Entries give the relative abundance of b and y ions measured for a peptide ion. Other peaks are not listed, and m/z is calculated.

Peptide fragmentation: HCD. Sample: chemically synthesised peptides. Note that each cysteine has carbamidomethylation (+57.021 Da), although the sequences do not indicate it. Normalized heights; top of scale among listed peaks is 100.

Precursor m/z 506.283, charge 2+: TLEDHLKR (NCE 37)
175.119 | 56 <y(1)>
215.139 | 35 <b(2)>
277.182 | 23 <y(4)^2+>
303.214 | 19 <y(2)>
334.696 | 13 <y(5)^2+>
344.182 | 1 <b(3)>
399.217 | 14 <y(6)^2+>
416.298 | 25 <y(3)>
455.759 | 22 <y(7)^2+>
459.209 | 2 <b(4)>
553.357 | 83 <y(4)>
596.267 | 5 <b(5)>
668.384 | 44 <y(5)>
709.352 | 2 <b(6)>
797.426 | 100 <y(6)>
837.446 | 1 <b(7)>
910.510 | 7 <y(7)>

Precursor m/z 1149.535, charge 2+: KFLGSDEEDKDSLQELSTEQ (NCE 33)
147.076 | 77 <y(1)>
276.119 | 35 <y(2)>
276.171 | 27 <b(2)>
377.167 | 28 <y(3)>
389.255 | 47 <b(3)>
446.276 | 14 <b(4)>
464.199 | 35 <y(4)>
533.308 | 17 <b(5)>
577.283 | 21 <y(5)>
632.788 | 8 <b(11)^2+>
648.335 | 42 <b(6)>
676.304 | 10 <b(12)^2+>
706.325 | 10 <y(6)>
732.846 | 12 <b(13)^2+>
761.349 | 4 <y(13)^2+>
777.378 | 21 <b(7)>
796.876 | 22 <b(14)^2+>
834.384 | 11 <y(7)>
861.397 | 49 <b(15)^2+>
906.420 | 26 <b(8)>
917.939 | 45 <b(16)^2+>
947.468 | 5 <y(8)>
961.455 | 21 <b(17)^2+>
1011.979 | 11 <b(18)^2+>
1021.447 | 45 <b(9)>
1076.500 | 20 <b(19)^2+>
1149.527 | 100 <y(10)>
1149.542 | 100 <b(10)>
1264.569 | 16 <b(11)>
1277.622 | 6 <y(11)>
1351.601 | 7 <b(12)>
1464.685 | 12 <b(13)>
1592.744 | 5 <b(14)>

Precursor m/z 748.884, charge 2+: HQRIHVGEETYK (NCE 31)
147.113 | 35 <y(1)>
266.125 | 19 <b(2)>
310.176 | 59 <y(2)>
411.224 | 52 <y(3)>
422.226 | 19 <b(3)>
479.254 | 29 <b(8)^2+>
535.310 | 24 <b(4)>
540.266 | 45 <y(4)>
543.776 | 63 <b(9)^2+>
594.299 | 100 <b(10)^2+>
669.309 | 9 <y(5)>
672.369 | 59 <b(5)>
675.831 | 95 <b(11)^2+>
680.354 | 49 <y(11)^2+>
726.330 | 50 <y(6)>
771.437 | 57 <b(6)>
825.399 | 28 <y(7)>
957.501 | 42 <b(8)>
962.458 | 17 <y(8)>
1075.542 | 15 <y(9)>
1086.544 | 34 <b(9)>
1231.643 | 23 <y(10)>
1350.655 | 21 <b(11)>

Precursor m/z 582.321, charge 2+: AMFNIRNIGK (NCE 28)
147.113 | 26 <y(1)>
203.085 | 39 <b(2)>
204.134 | 46 <y(2)>
294.185 | 3 <y(5)^2+>
317.218 | 6 <y(3)>
350.153 | 7 <b(3)>
407.748 | 7 <y(7)^2+>
424.216 | 2 <b(7)^2+>
431.261 | 4 <y(4)>
464.196 | 9 <b(4)>
480.758 | 2 <b(8)^2+>
481.283 | 100 <y(8)^2+>
546.803 | 43 <y(9)^2+>
577.280 | 3 <b(5)>
587.362 | 28 <y(5)>
700.446 | 20 <y(6)>
733.381 | 7 <b(6)>
814.489 | 54 <y(7)>
847.424 | 27 <b(7)>
960.508 | 41 <b(8)>
961.558 | 99 <y(8)>
1017.530 | 33 <b(9)>
1092.598 | 4 <y(9)>

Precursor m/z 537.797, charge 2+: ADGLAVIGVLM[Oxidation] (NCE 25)
166.053 | 69 <y(1)>
187.071 | 8 <b(2)>
244.093 | 16 <b(3)>
279.137 | 100 <y(2)>
357.177 | 25 <b(4)>
378.206 | 6 <y(3)>
428.214 | 23 <b(5)>
435.227 | 54 <y(4)>
527.282 | 45 <b(6)>
548.311 | 76 <y(5)>
640.366 | 17 <b(7)>
647.380 | 19 <y(6)>
697.388 | 11 <b(8)>
718.417 | 20 <y(7)>
796.456 | 16 <b(9)>
909.540 | 5 <b(10)>

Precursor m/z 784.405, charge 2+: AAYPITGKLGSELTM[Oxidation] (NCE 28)
143.081 | 6 <b(2)>
166.053 | 61 <y(1)>
267.101 | 49 <y(2)>
306.145 | 20 <b(3)>
380.185 | 7 <y(3)>
403.198 | 10 <b(4)>
516.282 | 3 <b(5)>
617.329 | 4 <b(6)>
631.837 | 100 <y(12)^2+>
653.281 | 3 <y(6)>
674.351 | 3 <b(7)>
713.368 | 37 <y(13)^2+>
766.365 | 8 <y(7)>
894.460 | 5 <y(8)>
915.530 | 4 <b(9)>
951.482 | 25 <y(9)>
972.551 | 3 <b(10)>
1052.529 | 43 <y(10)>
1165.613 | 13 <y(11)>
1188.626 | 4 <b(12)>
1262.666 | 48 <y(12)>
1301.710 | 6 <b(13)>
1402.758 | 4 <b(14)>

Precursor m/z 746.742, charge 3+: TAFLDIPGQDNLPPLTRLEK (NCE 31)
147.113 | 2 <y(1)>
173.092 | 25 <b(2)>
320.160 | 26 <b(3)>
389.239 | 1 <y(3)>
428.766 | 2 <y(7)^2+>
433.245 | 3 <b(4)>
477.293 | 12 <y(8)^2+>
545.341 | 1 <y(4)>
548.271 | 10 <b(5)>
590.856 | 1 <y(10)^2+>
646.388 | 3 <y(5)>
648.370 | 1 <y(11)^2+>
661.356 | 3 <b(6)>
712.399 | 1 <y(12)^2+>
740.910 | 3 <y(13)^2+>
759.472 | 1 <y(6)>
789.436 | 100 <y(14)^2+>
845.978 | 18 <y(15)^2+>
856.525 | 8 <y(7)>
903.491 | 18 <y(16)^2+>
953.578 | 36 <y(8)>
960.033 | 12 <y(17)^2+>
1033.568 | 9 <y(18)^2+>
1066.662 | 1 <y(9)>
1180.705 | 3 <y(10)>
1295.732 | 2 <y(11)>
1480.812 | 1 <y(13)>
1577.865 | 4 <y(14)>

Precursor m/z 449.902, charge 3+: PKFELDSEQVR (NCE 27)
175.119 | 21 <y(1)>
201.627 | 2 <y(3)^2+>
226.155 | 13 <b(2)>
274.187 | 28 <y(2)>
308.179 | 15 <b(5)^2+>
309.664 | 12 <y(5)^2+>
365.692 | 33 <b(6)^2+>
367.177 | 1 <y(6)^2+>
373.223 | 7 <b(3)>
402.246 | 90 <y(3)>
409.208 | 6 <b(7)^2+>
423.719 | 1 <y(7)^2+>
473.729 | 4 <b(8)^2+>
488.241 | 1 <y(8)^2+>
502.266 | 16 <b(4)>
531.289 | 50 <y(4)>
537.759 | 3 <b(9)^2+>
615.350 | 10 <b(5)>
618.321 | 100 <y(5)>
625.822 | 8 <y(10)^2+>
730.377 | 14 <b(6)>
733.348 | 49 <y(6)>
817.409 | 8 <b(7)>
846.432 | 4 <y(7)>
946.452 | 4 <b(8)>
975.474 | 1 <y(8)>
1074.510 | 1 <b(9)>

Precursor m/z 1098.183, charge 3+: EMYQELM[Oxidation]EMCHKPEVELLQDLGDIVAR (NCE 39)
175.119 | 44 <y(1)>
246.156 | 14 <y(2)>
261.090 | 69 <b(2)>
345.224 | 15 <y(3)>
424.154 | 11 <b(3)>
458.309 | 100 <y(4)>
552.212 | 10 <b(4)>
573.336 | 9 <y(5)>
630.357 | 27 <y(6)>
681.255 | 9 <b(5)>
743.441 | 96 <y(7)>
858.468 | 35 <y(8)>
898.002 | 4 <y(16)^2+>
986.527 | 36 <y(9)>
1099.611 | 37 <y(10)>
1212.695 | 23 <y(11)>
1341.737 | 19 <y(12)>
1440.806 | 10 <y(13)>
1666.901 | 77 <y(15)>
1794.996 | 7 <y(16)>

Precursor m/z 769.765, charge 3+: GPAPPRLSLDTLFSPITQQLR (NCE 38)
155.081 | 14 <b(2)>
175.119 | 17 <y(1)>
226.119 | 3 <b(3)>
288.203 | 6 <y(2)>
323.171 | 8 <b(4)>
416.262 | 7 <y(3)>
428.256 | 19 <y(7)^2+>
471.772 | 2 <y(8)^2+>
502.780 | 20 <b(10)^2+>
545.306 | 5 <y(9)^2+>
553.304 | 24 <b(11)^2+>
609.846 | 5 <b(12)^2+>
645.368 | 52 <y(5)>
689.409 | 2 <b(7)>
758.452 | 23 <y(6)>
776.441 | 3 <b(8)>
855.505 | 100 <y(7)>
889.525 | 3 <b(9)>
942.537 | 60 <y(8)>
944.536 | 5 <y(16)^2+>
1004.552 | 31 <b(10)>
1077.108 | 4 <y(19)^2+>
1089.605 | 44 <y(9)>
1105.600 | 28 <b(11)>
1202.689 | 4 <y(10)>
1218.684 | 17 <b(12)>
1303.737 | 2 <y(11)>
1365.753 | 4 <b(13)>
1452.785 | 2 <b(14)>

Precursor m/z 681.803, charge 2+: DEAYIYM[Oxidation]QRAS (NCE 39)
106.050 | 1 <y(1)>
177.087 | 1 <y(2)>
245.077 | 100 <b(2)>
316.114 | 57 <b(3)>
333.188 | 5 <y(3)>
461.247 | 10 <y(4)>
479.177 | 4 <b(4)>
608.282 | 7 <y(5)>
771.345 | 21 <y(6)>
884.429 | 10 <y(7)>
1047.493 | 3 <y(8)>
1118.530 | 2 <y(9)>